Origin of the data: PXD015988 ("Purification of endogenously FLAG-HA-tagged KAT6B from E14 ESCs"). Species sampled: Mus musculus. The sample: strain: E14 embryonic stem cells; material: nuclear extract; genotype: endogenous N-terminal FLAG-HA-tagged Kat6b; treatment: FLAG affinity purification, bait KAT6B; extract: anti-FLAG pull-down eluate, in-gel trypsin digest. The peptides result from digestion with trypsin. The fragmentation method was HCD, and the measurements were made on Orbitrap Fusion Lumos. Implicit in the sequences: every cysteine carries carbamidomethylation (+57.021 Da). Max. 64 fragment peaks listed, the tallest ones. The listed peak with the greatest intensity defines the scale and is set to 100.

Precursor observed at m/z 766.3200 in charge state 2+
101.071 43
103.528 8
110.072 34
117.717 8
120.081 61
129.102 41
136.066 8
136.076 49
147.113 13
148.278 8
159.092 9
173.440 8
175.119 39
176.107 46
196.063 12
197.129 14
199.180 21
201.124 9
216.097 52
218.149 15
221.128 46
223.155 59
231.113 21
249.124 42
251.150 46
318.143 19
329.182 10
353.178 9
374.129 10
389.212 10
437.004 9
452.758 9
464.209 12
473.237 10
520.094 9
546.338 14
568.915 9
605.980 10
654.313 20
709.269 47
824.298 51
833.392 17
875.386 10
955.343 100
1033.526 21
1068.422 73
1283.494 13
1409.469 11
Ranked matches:
1. FTSQLMDCCVDR | confident, 99%
Modified residues: only the fixed ones
Molecular formula: C61H98N18O22S3
Explained intensity: 53%
Backbone bonds with an ion: 7 of 11
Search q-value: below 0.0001
Protein's organism: Mus musculus
Order not fixed by the main ion series: F1-T2, S3-Q4, V10-D11
Annotation: 955.343 y7, 1068.422 y8, 120.081 immonium F, 216.097 int SQ, 824.298 y6, 709.269 y5, 221.128 a2, 101.071 immonium Q, 249.124 b2, 175.119 y1, 231.113 b2-H2O, 318.143 b3-H2O, 1283.494 y10, 464.209 b4, 389.212 y3, 329.182 int SQL